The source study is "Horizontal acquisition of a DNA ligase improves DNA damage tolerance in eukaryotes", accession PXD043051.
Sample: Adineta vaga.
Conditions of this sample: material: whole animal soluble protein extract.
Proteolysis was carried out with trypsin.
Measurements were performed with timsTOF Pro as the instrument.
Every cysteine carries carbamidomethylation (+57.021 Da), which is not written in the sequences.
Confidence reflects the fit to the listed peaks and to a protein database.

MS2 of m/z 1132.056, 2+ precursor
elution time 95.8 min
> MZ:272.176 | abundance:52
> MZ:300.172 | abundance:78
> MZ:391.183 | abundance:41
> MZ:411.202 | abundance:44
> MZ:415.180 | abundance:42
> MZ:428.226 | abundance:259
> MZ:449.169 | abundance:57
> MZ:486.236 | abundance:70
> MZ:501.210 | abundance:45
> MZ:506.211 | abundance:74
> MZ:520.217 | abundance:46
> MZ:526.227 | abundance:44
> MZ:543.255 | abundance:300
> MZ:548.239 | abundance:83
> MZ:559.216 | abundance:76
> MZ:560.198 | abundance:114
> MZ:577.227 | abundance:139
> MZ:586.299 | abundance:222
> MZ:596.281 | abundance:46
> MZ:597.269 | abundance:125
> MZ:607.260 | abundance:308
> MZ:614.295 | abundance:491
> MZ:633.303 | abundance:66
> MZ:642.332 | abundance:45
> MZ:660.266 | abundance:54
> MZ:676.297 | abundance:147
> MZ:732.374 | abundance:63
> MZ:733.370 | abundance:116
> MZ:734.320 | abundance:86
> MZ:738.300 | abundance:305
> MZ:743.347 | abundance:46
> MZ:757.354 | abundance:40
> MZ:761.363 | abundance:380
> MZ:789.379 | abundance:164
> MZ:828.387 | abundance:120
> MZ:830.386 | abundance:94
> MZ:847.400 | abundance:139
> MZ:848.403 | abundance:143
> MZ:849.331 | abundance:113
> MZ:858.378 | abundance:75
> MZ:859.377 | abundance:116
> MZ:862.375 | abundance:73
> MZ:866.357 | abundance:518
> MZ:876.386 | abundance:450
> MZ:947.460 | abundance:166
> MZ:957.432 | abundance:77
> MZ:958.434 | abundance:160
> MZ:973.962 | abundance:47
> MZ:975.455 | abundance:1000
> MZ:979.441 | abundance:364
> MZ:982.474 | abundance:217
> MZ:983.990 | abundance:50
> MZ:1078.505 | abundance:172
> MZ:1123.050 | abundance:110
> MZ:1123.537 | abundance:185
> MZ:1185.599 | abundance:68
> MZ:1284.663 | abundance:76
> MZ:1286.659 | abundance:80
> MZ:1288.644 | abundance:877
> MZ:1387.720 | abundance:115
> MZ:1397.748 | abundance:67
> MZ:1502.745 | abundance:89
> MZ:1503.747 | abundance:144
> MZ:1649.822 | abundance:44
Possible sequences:
1. WLQDAFDVPLVIQMTDDEK | 0.99
Modified residues: none
Elemental formula: C102H155N23O33S
Intensity explained: 80%
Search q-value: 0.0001
Marked peaks: 391.18 (y3), 506.21 (y4), 607.26 (y5), 738.30 (y6), 866.36 (y7), 979.44 (y8), 1078.51 (y9), 1288.64 (y11), 1387.72 (y12), 1502.75 (y13), 1649.82 (y14), 982.47 (y17²⁺), 300.17 (b2), 428.23 (b3), 543.26 (b4), 614.30 (b5), 761.36 (b6), 876.39 (b7), 975.46 (b8), 1185.60 (b10), 1284.66 (b11), 1397.75 (b12), 849.33 (y7-NH3), 973.96 (y17-NH3²⁺), 411.20 (b3-NH3), 526.23 (b4-NH3), 596.28 (b5-H2O), 597.27 (b5-NH3), 743.35 (b6-H2O), 858.38 (b7-H2O), 859.38 (b7-NH3), 958.43 (b8-NH3), 272.18 (a2), 586.30 (a5), 733.37 (a6), 947.46 (a8), 1123.05 (parent-H2O²⁺), 1123.54 (parent-NH3²⁺), 449.17 (int(DAFD)), 1503.75 (y13 iso1)